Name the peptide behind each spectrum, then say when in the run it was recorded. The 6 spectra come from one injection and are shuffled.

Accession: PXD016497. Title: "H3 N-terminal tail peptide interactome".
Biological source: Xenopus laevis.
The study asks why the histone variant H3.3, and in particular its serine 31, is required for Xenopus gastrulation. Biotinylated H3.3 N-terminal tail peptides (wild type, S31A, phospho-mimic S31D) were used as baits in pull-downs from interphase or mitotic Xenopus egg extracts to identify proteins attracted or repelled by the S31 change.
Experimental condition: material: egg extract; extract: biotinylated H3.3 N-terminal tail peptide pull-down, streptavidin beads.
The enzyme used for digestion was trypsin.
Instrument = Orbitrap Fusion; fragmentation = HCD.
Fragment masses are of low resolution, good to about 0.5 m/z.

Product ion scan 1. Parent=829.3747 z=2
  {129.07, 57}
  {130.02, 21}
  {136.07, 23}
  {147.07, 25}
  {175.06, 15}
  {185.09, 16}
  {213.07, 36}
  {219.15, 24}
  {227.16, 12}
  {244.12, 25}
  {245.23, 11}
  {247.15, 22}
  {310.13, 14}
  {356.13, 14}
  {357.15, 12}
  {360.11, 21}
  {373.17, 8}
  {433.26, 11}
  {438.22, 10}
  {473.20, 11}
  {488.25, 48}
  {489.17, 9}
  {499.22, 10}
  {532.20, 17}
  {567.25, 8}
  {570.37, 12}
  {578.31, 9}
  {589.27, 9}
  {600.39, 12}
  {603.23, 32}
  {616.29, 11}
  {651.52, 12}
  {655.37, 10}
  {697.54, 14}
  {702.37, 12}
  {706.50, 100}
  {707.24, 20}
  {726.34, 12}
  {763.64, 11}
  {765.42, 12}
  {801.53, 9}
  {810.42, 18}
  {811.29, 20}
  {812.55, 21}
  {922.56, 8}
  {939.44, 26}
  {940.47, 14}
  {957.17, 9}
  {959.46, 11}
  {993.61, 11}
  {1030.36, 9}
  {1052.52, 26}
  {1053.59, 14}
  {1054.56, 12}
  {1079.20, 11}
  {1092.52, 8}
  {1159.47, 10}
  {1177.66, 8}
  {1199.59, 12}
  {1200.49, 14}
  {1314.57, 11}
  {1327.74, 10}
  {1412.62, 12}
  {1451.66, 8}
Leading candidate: MDPDFLENEEKYK 0.99
Fragment annotation: {"129.07": "y1-H2O", "136.07": "Imm-Y", "147.07": "y1", "219.15": "a2", "247.15": "b2", "310.13": "y2", "438.22": "y3", "567.25": "y4", "578.31": "a5", "600.39": "y9++", "706.50": "y11++", "810.42": "y6", "939.44": "y7", "940.47": "y7 iso1", "1052.52": "y8", "1053.59": "y8 iso1", "1199.59": "y9", "1314.57": "y10"}
RT (min): 43.6

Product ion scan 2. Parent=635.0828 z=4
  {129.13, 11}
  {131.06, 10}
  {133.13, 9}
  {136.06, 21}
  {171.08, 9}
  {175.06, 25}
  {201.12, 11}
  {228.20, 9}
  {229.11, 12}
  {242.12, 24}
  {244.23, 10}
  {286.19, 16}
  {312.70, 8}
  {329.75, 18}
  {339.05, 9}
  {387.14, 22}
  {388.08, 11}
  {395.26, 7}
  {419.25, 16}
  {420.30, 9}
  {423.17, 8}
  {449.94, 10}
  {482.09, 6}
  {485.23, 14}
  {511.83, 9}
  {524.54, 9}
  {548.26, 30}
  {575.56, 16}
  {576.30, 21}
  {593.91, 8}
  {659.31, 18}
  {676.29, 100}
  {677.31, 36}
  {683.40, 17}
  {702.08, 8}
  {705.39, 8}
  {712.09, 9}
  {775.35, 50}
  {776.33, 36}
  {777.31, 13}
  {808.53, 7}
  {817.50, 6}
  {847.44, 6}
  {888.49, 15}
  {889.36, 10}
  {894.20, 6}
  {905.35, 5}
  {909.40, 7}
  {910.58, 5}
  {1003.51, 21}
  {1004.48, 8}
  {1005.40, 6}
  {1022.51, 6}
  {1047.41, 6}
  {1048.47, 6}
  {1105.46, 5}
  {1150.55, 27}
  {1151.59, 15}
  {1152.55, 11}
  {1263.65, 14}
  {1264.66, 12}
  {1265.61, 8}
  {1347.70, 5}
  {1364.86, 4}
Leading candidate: LQVEHPITECITGLDLVQEMIR 0.99
Fragment annotation: {"171.08": "b3++", "175.06": "y1", "242.12": "b2", "419.25": "y3", "524.54": "b9++", "548.26": "y4", "659.31": "y5-NH3", "676.29": "y5", "677.31": "y5 iso1", "775.35": "y6", "817.50": "b7", "888.49": "y7", "889.36": "y7 iso1", "1003.51": "y8", "1004.48": "y8 iso1", "1047.41": "b9", "1150.55": "b10", "1151.59": "b10 iso1", "1263.65": "b11", "1264.66": "b11 iso1", "1347.70": "b12-NH3", "1364.86": "b12"}
RT (min): 107.6

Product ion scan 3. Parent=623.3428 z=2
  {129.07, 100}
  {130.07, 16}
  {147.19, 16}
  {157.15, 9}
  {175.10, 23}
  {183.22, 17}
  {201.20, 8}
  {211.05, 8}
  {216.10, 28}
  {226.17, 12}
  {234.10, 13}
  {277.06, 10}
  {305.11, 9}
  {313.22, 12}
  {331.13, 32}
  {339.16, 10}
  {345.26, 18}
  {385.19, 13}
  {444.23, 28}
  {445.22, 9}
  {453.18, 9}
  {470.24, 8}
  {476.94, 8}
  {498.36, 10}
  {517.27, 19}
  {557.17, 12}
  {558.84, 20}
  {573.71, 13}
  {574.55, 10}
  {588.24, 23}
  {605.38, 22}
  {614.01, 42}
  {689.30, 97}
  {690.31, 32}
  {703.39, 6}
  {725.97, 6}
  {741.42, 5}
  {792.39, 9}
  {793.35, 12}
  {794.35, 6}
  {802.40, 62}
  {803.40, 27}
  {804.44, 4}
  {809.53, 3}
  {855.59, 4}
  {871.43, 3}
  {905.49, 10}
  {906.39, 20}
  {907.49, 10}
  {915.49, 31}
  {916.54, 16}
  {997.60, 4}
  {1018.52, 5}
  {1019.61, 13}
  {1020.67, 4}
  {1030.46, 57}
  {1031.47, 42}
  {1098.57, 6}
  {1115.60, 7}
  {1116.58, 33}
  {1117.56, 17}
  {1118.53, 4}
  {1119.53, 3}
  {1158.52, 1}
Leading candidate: SKDLITAGDAVR 0.99
Fragment annotation: {"157.15": "y1-H2O", "175.10": "y1", "216.10": "b2", "313.22": "b3-H2O", "331.13": "b3", "345.26": "y3 or y7++", "444.23": "b4", "445.22": "b4 iso1", "517.27": "y5", "557.17": "b5", "588.24": "y6", "614.01": "precursor-H2O++", "689.30": "y7", "690.31": "y7 iso1", "802.40": "y8", "803.40": "y8 iso1", "915.49": "y9", "916.54": "y9 iso1", "1030.46": "y10", "1031.47": "y10 iso1", "1158.52": "y11"}
RT (min): 15.2

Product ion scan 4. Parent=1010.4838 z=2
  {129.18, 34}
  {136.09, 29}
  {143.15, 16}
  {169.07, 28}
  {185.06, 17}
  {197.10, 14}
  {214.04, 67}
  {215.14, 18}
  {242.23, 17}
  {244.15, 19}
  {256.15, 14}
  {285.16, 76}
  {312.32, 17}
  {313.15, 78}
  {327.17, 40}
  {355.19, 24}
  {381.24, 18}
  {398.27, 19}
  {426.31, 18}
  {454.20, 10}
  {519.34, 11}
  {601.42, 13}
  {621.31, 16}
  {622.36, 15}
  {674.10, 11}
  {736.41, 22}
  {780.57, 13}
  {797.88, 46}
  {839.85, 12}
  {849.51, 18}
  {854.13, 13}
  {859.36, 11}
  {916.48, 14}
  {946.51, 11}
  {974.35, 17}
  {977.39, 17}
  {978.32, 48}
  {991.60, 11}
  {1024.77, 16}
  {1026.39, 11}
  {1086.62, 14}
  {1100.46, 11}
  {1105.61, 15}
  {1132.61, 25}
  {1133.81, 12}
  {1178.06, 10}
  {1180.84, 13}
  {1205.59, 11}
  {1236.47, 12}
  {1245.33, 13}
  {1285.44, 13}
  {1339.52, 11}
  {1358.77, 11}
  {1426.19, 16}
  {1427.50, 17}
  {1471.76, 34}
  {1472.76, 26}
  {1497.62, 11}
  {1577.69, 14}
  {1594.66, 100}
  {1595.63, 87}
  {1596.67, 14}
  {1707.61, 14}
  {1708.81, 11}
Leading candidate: AAAVLPASCMQQLDSSNWK 0.99
Fragment annotation: {"129.18": "y1-H2O", "143.15": "b2", "197.10": "b3-NH3", "214.04": "b3", "285.16": "a4", "313.15": "b4", "398.27": "a5", "426.31": "b5", "621.31": "y5", "736.41": "y6", "797.88": "y14++", "849.51": "y7", "977.39": "y8", "1026.39": "b11-NH3", "1105.61": "y9", "1236.47": "y10", "1339.52": "y11", "1497.62": "y13", "1577.69": "y14-NH3", "1594.66": "y14", "1595.63": "y14 iso1", "1707.61": "y15", "1708.81": "y15 iso1"}
RT (min): 75.2

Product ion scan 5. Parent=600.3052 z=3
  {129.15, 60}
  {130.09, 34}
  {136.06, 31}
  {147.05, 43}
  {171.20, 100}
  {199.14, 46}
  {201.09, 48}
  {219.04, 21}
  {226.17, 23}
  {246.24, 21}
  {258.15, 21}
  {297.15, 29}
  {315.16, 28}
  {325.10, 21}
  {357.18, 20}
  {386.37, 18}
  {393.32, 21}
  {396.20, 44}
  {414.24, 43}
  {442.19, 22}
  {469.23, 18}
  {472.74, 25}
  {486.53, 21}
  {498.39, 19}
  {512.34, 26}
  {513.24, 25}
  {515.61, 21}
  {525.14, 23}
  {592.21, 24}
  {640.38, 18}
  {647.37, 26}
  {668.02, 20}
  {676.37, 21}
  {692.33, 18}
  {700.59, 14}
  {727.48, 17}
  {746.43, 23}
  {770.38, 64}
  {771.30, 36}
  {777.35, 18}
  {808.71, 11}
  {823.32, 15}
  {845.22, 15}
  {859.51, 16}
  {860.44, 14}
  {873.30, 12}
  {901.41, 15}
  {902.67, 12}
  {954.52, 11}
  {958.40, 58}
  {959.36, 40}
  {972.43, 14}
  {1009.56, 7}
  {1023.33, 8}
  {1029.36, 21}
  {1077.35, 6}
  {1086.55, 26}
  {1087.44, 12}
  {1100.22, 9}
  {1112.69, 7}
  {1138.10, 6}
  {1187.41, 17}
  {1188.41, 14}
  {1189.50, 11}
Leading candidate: VVGVSAVTGAGMDDFFVK 0.99
Fragment annotation: {"129.15": "y1-H2O", "147.05": "y1", "171.20": "a2", "199.14": "b2", "246.24": "y2", "393.32": "y3", "414.24": "a5", "442.19": "b5", "515.61": "y9++ or b12++", "770.38": "y6", "771.30": "y6 iso1", "777.35": "b16++", "901.41": "y7", "958.40": "y8", "959.36": "y8 iso1", "1029.36": "y9 or b12", "1086.55": "y10", "1087.44": "y10 iso1", "1187.41": "y11", "1188.41": "y11 iso1"}
RT (min): 84.4

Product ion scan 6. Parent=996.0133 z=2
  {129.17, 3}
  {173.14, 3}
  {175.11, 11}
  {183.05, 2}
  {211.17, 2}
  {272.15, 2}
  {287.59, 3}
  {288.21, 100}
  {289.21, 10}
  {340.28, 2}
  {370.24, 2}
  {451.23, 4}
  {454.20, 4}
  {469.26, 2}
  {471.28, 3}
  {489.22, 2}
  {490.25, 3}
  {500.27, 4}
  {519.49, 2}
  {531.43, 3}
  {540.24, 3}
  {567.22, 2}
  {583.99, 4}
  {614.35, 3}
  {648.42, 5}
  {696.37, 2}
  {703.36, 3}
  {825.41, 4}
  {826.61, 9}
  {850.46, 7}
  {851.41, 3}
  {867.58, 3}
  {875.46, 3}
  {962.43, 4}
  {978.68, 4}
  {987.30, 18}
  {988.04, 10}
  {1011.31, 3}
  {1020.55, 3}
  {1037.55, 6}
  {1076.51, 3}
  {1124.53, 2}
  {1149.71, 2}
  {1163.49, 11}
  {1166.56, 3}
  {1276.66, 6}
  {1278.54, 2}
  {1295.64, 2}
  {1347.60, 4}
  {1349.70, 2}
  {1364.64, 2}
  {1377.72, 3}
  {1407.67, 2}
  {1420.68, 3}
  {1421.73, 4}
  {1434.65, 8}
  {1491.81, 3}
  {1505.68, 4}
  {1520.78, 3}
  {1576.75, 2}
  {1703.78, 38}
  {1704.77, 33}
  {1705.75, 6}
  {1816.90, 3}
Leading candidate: PLENLEEEGLPRNPDLR 0.99
Fragment annotation: {"175.11": "y1", "183.05": "a2", "211.17": "b2", "288.21": "y2", "340.28": "b3", "454.20": "b4", "500.27": "y4", "519.49": "y9++", "567.22": "b5", "583.99": "y10++", "614.35": "y5", "648.42": "y11++", "696.37": "b6", "825.41": "b7", "826.61": "y14++", "850.46": "y7-NH3", "851.41": "y7-NH3 iso1", "867.58": "y7", "987.30": "precursor-H2O++", "1011.31": "b9", "1020.55": "y9-NH3", "1037.55": "y9", "1124.53": "b10", "1166.56": "y10", "1278.54": "y11-NH3", "1295.64": "y11", "1349.70": "a12", "1377.72": "b12", "1407.67": "y12-NH3", "1491.81": "b13", "1520.78": "y13-NH3", "1703.78": "b15", "1704.77": "b15 iso1", "1816.90": "b16"}
RT (min): 50.4